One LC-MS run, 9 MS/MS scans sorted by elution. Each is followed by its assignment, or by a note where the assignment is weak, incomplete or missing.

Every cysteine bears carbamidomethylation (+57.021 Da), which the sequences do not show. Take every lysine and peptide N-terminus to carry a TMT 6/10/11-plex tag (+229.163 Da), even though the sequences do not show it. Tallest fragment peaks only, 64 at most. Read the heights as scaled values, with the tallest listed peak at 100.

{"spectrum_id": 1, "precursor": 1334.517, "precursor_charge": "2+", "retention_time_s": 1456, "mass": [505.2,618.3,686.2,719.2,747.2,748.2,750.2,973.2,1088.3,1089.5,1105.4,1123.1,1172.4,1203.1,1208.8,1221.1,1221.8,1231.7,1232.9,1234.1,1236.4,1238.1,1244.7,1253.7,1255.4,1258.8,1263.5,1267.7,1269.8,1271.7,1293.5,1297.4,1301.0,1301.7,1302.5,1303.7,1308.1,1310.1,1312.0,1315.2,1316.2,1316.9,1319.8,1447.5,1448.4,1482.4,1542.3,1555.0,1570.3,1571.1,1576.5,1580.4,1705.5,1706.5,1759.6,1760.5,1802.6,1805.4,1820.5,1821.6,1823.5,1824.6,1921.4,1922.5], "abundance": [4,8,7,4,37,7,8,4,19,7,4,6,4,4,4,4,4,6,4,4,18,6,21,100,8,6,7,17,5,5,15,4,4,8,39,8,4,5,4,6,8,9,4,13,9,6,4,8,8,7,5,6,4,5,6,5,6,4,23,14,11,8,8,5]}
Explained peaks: {"y12": 1580.4, "y15": 1921.4, "b3": 505.2, "b4": 618.3, "b5": 747.2, "b7": 973.2, "b8": 1088.3, "b11": 1447.5, "b12": 1576.5, "b13": 1705.5, "b14": 1820.5, "y6-H3PO4": 750.2, "y9-H3PO4": 1123.1, "y12-H3PO4": 1482.4, "y15-H3PO4": 1823.5, "b14-H2O": 1802.6, "a5": 719.2, "b5 iso1": 748.2, "b8 iso1": 1089.5, "b11 iso1": 1448.4, "b13 iso1": 1706.5, "b14 iso1": 1821.6, "y15-H3PO4 iso1": 1824.6, "y15 iso1": 1922.5}
Interpretation: SSTLEPEDEDDEEDEDTM[Oxidation]T[Phospho]R, probability 70%; SSTLEPEDEDDEEDEDT[Phospho]M[Oxidation]TR, probability 30%
The doubt is over which residue is modified.

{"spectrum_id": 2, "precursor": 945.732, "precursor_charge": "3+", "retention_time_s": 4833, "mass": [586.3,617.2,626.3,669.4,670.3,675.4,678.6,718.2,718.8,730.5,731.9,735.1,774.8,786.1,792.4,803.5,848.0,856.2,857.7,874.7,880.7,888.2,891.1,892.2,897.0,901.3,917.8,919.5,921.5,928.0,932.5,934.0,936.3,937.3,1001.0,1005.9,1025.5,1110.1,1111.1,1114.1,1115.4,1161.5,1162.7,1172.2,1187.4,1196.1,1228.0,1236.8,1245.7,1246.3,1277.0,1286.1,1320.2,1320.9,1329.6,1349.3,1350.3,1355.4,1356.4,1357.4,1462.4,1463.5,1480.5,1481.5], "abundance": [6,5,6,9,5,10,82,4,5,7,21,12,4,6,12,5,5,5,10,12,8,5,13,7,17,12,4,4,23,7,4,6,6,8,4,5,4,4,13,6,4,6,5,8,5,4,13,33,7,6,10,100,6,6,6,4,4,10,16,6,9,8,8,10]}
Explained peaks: {"y13": 1355.4, "y13++": 678.6, "y14++": 735.1, "b11": 1480.5, "y13-H2O++": 669.4, "b7-NH3": 1025.5, "b22-H3PO4++": 1236.8, "b22-NH3++ or b22-H2O++": 1277.0}
Interpretation: TLSQS[Phospho]SES[Phospho]GTLPSGPPGHTMEVSC, probability 15%; TLSQSS[Phospho]ES[Phospho]GTLPSGPPGHTMEVSC, probability 10%; TLS[Phospho]QSSES[Phospho]GTLPSGPPGHTMEVSC, probability 10%; TLSQS[Phospho]S[Phospho]ESGTLPSGPPGHTMEVSC, probability 10%
The doubt is over which residue is modified.

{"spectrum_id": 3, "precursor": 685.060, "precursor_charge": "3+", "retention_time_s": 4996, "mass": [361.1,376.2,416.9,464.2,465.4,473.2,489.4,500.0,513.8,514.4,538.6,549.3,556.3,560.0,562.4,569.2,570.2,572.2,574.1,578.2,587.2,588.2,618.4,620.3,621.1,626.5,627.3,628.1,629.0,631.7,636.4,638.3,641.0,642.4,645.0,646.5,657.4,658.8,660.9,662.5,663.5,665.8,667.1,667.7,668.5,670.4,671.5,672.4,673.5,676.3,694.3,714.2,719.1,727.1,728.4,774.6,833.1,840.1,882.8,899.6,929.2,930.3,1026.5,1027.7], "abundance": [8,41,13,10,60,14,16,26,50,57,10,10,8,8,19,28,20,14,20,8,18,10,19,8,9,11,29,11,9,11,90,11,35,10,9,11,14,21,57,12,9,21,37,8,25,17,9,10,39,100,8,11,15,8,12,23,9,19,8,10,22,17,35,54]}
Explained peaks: {"y5": 569.2, "y7": 833.1, "y9++": 514.4, "b1": 587.2, "b5++": 464.2, "b6": 1026.5, "b6++": 513.8, "b7++": 562.4, "y6-H3PO4": 638.3, "y13-H3PO4++": 636.4, "y8-H3PO4++ or y7++": 416.9, "y9-H3PO4++ or y8++": 465.4}
Interpretation: KPSVGVPPPS[Phospho]PSLPR, probability 90%; KPSVGVPPPSPS[Phospho]LPR, probability 5%
The doubt is over which residue is modified.
Backbone bonds with an ion: 6 of 14 | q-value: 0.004 | Order not fixed by the main ion series: P2-G5, P9-S10, P11-R15

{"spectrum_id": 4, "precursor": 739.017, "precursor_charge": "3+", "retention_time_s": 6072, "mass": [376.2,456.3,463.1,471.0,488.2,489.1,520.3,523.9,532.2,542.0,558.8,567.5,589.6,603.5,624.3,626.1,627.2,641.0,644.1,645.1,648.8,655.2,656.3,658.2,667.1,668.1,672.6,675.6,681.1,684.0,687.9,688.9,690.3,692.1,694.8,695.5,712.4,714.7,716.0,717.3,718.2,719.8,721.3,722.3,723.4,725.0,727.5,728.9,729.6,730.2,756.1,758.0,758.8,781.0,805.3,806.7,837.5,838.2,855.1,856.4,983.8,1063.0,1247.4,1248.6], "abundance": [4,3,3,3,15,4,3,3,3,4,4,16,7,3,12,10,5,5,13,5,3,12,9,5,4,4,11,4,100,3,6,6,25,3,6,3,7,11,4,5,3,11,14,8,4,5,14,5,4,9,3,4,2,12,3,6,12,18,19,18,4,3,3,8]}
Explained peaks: {"y4": 488.2, "y5": 655.2, "y7": 855.1, "b2": 456.3, "b5": 717.3, "b9++": 567.5, "b10++": 624.3, "b11++": 681.1, "b13++": 781.0, "y6-H3PO4": 644.1, "y7-NH3": 838.2, "y4 iso1": 489.1, "y6-H3PO4 iso1": 645.1}
Interpretation: LLSSSDDDANILSS[Phospho]PTDR, probability 95%
Backbone bonds with an ion: 7 of 17 | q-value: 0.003 | Order not fixed by the main ion series: L1-L2, D6-A9, L12-S13, P15-R18

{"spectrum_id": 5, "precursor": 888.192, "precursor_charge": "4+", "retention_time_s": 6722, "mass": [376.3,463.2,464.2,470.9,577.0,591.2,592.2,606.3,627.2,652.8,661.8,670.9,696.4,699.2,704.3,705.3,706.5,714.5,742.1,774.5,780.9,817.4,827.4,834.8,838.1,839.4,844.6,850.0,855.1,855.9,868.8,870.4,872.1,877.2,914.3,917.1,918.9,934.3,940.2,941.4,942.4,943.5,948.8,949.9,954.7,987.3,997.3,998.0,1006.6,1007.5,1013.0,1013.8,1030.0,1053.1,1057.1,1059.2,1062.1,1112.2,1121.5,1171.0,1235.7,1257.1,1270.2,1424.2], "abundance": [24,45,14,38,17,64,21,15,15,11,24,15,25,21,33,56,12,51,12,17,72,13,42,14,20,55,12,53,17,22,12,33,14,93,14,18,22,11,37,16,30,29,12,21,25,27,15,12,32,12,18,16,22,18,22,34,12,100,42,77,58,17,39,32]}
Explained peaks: {"y1": 376.3, "y2": 463.2, "y3": 591.2, "y4": 704.3, "y5": 817.4, "y6": 914.3, "y14++": 948.8, "y15++": 1013.8, "y16++": 1062.1, "y20++": 1257.1, "b6": 940.2, "b6++": 470.9, "b8++": 577.0, "b9++": 627.2, "b10++": 670.9, "b11++": 714.5, "b13++": 827.4, "b14++": 877.2, "b15++": 942.4, "b16++": 1006.6, "b17++": 1057.1, "b18++": 1121.5, "b19++": 1171.0, "y16-H2O++": 1053.1, "y9-H3PO4++ or y8++": 606.3, "y2 iso1": 464.2, "y3 iso1": 592.2, "b6 iso1": 941.4}
Interpretation: GHTQTWPDTSSPEVMQTQVES[Phospho]PLLQSK, probability 98%
Backbone bonds with an ion: 20 of 26 | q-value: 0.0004 | Order not fixed by the main ion series: G1-W6, E20-S21

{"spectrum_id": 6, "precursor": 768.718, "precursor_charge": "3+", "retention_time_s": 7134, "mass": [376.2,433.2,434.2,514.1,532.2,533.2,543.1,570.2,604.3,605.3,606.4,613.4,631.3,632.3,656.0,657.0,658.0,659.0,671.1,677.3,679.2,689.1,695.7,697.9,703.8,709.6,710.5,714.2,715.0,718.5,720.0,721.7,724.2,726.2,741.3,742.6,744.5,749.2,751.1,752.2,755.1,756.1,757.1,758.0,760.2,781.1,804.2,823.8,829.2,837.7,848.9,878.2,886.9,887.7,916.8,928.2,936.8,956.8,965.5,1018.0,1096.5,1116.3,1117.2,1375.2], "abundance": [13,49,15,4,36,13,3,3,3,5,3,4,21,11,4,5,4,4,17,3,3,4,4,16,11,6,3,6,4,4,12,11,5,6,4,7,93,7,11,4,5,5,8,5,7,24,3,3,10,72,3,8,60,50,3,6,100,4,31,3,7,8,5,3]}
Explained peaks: {"y1": 376.2, "y2": 433.2, "y3": 532.2, "y4": 631.3, "y5": 744.5, "b4": 604.3, "b12++": 781.1, "b14++": 886.9, "b15++": 936.8, "y4-H2O": 613.4, "b15-H3PO4++": 887.7, "b13++ or b14-H3PO4++": 837.7, "b14-H2O++ or b14-NH3++": 878.2, "y2 iso1": 434.2, "y3 iso1": 533.2, "y4 iso1": 632.3}
Interpretation: SATDADM[Oxidation]VNS[Phospho]GWLVVGK, probability 75%; SAT[Phospho]DADM[Oxidation]VNSGWLVVGK, probability 10%; S[Phospho]ATDADM[Oxidation]VNSGWLVVGK, probability 5%
The doubt is over which residue is modified.

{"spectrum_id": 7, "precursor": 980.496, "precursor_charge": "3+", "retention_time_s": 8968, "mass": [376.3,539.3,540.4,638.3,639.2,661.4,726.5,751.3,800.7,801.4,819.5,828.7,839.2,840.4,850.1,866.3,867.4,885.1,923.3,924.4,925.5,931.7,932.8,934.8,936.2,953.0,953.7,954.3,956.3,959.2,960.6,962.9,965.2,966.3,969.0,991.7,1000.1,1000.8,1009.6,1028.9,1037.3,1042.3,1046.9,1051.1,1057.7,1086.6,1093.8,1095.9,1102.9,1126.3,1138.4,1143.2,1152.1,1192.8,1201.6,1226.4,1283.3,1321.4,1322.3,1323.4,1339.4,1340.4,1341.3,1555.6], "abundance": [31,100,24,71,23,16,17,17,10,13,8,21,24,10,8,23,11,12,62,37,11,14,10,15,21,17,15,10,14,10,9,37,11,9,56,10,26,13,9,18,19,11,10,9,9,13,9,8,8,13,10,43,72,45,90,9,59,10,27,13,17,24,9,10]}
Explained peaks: {"y1": 376.3, "y2": 539.3, "y3": 638.3, "y4": 751.3, "y5": 866.3, "y6": 923.3, "y12++": 800.7, "y15++": 965.2, "y17++": 1051.1, "b5": 839.2, "b9": 1226.4, "b10": 1339.4, "b13++": 828.7, "b17++": 1037.3, "b6-NH3": 936.2, "b10-H2O": 1321.4, "b13-H2O++": 819.5, "y2 iso1": 540.4, "y3 iso1": 639.2, "y5 iso1": 867.4, "y6 iso1": 924.4}
Interpretation: SVT[Phospho]ELNGDTITNTM[Oxidation]TLGDIVYK, probability 60%; S[Phospho]VTELNGDTITNTM[Oxidation]TLGDIVYK, probability 35%
The doubt is over which residue is modified.

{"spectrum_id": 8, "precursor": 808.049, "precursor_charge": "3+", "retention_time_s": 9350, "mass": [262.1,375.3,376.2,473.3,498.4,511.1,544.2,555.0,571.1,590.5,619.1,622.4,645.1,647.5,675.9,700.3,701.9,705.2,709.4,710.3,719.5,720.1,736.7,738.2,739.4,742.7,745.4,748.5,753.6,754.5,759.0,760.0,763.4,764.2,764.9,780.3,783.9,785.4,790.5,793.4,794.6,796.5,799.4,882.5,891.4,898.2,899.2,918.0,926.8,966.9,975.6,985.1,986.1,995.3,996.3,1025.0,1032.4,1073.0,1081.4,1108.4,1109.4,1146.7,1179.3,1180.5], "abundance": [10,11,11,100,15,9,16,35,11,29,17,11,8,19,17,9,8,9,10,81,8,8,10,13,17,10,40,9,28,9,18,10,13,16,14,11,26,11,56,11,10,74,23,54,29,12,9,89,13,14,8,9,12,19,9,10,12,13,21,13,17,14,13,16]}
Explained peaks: {"y2": 262.1, "y3": 375.3, "y12++": 622.4, "y19++": 985.1, "b6": 882.5, "b8++": 555.0, "b10++": 619.1, "b11++": 647.5, "b12++": 675.9, "b13++": 719.5, "b19++": 1081.4, "b13-H2O++": 710.3, "b19-H3PO4++": 1032.4}
Interpretation: S[Phospho]GSIVELLAGGGSSCS[Phospho]PVLSR, probability 50%; SGS[Phospho]IVELLAGGGSSCS[Phospho]PVLSR, probability 45%
The doubt is over which residue is modified.

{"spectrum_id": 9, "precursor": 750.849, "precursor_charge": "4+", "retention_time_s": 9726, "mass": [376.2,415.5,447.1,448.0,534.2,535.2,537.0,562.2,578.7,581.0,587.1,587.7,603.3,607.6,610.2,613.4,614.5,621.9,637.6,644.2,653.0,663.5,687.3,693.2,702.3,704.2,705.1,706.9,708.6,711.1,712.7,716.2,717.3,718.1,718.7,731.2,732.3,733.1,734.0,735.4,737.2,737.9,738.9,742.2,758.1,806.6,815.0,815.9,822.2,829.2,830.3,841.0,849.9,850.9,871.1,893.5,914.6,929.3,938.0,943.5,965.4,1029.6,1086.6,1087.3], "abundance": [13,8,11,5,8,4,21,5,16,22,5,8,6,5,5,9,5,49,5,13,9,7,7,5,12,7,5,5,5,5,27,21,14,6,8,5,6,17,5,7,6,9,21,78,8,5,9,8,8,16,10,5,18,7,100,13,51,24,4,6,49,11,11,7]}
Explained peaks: {"y11++": 735.4, "y14++": 871.1, "y14+++": 581.0, "y15++": 914.6, "y16++": 965.4, "y17++": 1029.6, "y18++": 1086.6, "b3": 603.3, "b4": 716.2, "b6": 943.5, "y13++ or y14-H3PO4++": 822.2}
Interpretation: LMELLNETSPSSQETHDS[Phospho]PFCLR, probability 85%; LMELLNETS[Phospho]PSSQETHDSPFCLR, probability 5%
The doubt is over which residue is modified.
Backbone bonds with an ion: 8 of 22 | Order not fixed by the main ion series: L1-E3, P10-S12, Q13-R23

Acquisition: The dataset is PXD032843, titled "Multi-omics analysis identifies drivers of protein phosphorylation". Sampled organism(s): Mus musculus. Sample conditions: strain: Collaborative Cross strains (mixed in multiplex); material: liver; treatment: fasted 6 hours; extract: Fe-NTA phosphopeptide enrichment; multiplexed samples: male and female mice of 58 Collaborative Cross strains plus pooled reference. Digestion protease: trypsin. Spectra were acquired by CID fragmentation. Fragment tolerance: 0.5 m/z.